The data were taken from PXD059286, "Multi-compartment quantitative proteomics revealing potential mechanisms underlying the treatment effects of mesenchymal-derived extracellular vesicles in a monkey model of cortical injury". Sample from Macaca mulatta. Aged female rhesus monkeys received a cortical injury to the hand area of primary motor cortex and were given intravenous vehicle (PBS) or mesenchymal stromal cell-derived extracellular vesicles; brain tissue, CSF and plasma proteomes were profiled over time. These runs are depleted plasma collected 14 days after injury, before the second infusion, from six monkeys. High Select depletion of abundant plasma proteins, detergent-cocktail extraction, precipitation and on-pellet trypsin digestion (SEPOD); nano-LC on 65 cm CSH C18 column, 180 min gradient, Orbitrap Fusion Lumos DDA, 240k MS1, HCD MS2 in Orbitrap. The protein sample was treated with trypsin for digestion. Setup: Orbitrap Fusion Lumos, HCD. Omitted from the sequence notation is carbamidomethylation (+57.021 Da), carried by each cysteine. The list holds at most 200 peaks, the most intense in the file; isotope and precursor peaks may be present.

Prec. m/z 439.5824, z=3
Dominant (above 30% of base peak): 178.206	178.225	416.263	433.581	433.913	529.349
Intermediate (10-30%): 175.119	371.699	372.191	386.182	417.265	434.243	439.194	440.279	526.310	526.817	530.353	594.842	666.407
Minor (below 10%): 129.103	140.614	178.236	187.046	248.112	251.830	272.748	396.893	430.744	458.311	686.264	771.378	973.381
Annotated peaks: 175.119 = y1 +R, 416.263 = y4 +GLA, 529.349 = y5 +L, 666.407 = y6 +H, 526.310 = y10++, 594.842 = y11++ +H, 248.112 = b2-H2O, 433.581 = parent-H2O+++, 417.265 = y4 13C, 433.913 = parent-H2O+++ 13C, 434.243 = parent-H2O+++ 13C2, 530.353 = y5 13C
Likeliest peptide: QHARASHLGLAR
P(correct): 0.99
Share of listed intensity explained: 47%
Neutral mass: 1315.725 Da
Order taken from the database: A3-S6, G9-A11